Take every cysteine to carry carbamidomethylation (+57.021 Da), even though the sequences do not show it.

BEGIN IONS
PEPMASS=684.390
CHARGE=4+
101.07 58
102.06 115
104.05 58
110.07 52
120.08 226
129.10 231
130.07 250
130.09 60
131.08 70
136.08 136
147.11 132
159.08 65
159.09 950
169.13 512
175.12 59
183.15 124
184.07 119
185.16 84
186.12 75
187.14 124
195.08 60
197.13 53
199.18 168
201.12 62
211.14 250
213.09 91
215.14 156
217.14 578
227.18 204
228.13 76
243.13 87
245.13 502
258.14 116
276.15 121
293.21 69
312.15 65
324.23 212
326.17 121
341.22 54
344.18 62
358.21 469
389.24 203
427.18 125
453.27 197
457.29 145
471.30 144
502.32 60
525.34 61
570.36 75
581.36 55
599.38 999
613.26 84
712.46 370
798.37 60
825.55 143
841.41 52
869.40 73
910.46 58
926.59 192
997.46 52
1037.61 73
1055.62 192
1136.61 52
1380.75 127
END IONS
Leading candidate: IMLLVQAGKPVDDWIETLLPLLEK 99%
Modified residues: none; Formula: C128H212N28O35S; Monoisotopic mass: 2733.5391 Da; Source protein: 6-phosphogluconate dehydrogenase, decarboxylating (ppm-2, Q7SFZ4); Species: Neurospora crassa; Neutral mass: 2733.531 Da
Ion assignments: 599.38 [y5] | 159.09 [immonium W] | 217.14 [a2] | 169.13 [int PV-CO] | 245.13 [b2] | 358.21 [b3] | 712.46 [y6] | 211.14 [int LP] | 129.10 [y1-H2O] | 324.23 [int LLP] | 227.18 [int LL] | 389.24 [y3] | 453.27 [int PLLE] | 926.59 [y8] | 1055.62 [y9] | 199.18 [int LL-CO] | 215.14 [int TL] | 457.29 [int MLLV] | 471.30 [b4] | 825.55 [y7] | 147.11 [y1] | 1380.75 [b13] | 427.18 [int PVDD] | 187.14 [int TL-CO] | 183.15 [int LP-CO] | 326.17 [int IET-H2O] | 276.15 [y2] | 258.14 [y2-H2O] | 102.06 [immonium E] | 243.13 [int IE] | 613.26 [int PVDDW] | 228.13 [int VQ] | 570.36 [b5] | 186.12 [int GK] | 1037.61 [y9-H2O] | 312.15 [int PVD] | 344.18 [int IET] | 502.32 [y4] | 130.09 [y1-NH3] | 104.05 [immonium M] | 101.07 [immonium Q] | 581.36 [y5-H2O] | 341.22 [int LVQ] | 197.13 [int PV]

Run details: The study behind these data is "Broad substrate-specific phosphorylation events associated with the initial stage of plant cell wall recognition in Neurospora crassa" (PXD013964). organism=Neurospora crassa. Sample conditions: strain: FGSC 2489; genotype: wild type; medium: Vogel's salts, pre-grown on 2% sucrose; treatment: glucomannodextrins; dose: 2 mM; time: 2 minute. Protein cleavage by trypsin. The mass spectrometer used for acquisition was Q Exactive.